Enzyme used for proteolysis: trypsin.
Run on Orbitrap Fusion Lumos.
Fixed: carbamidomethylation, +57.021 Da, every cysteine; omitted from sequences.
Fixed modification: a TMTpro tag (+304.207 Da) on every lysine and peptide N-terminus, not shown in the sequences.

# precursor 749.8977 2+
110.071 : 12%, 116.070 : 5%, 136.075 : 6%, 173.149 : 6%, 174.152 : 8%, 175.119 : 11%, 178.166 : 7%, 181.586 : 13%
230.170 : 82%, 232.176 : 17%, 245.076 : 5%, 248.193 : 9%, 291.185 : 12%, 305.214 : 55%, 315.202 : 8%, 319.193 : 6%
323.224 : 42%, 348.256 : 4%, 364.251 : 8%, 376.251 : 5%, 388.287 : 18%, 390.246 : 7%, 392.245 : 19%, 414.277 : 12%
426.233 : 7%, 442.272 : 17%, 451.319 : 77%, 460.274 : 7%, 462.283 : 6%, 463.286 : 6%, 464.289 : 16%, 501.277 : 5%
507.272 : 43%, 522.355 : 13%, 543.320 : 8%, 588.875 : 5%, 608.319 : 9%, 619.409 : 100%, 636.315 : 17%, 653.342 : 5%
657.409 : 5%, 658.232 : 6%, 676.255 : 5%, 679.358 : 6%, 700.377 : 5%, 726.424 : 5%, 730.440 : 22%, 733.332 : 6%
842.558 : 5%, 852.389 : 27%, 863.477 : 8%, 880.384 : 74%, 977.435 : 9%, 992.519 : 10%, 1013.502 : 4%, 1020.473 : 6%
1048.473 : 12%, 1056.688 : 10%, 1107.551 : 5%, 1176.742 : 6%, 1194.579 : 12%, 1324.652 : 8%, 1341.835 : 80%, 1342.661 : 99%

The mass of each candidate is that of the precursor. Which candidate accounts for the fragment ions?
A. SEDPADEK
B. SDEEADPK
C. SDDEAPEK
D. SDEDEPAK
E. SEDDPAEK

D

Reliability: 99%
Ion assignments:
451.319: y1 +K
522.355: y2 +A
619.409: y3 +P
863.477: y5 +DE
992.519: y6 +E
1107.551: y7 +D
392.245: b1 +S
507.272: b2 +D
636.315: b3 +E
880.384: b5 +DE
977.435: b6 +P
1048.473: b7 +A
730.440: y4-18
733.332: b4-18
364.251: a1
608.319: a3
852.389: a5
1020.473: a7
305.214: cleaved tag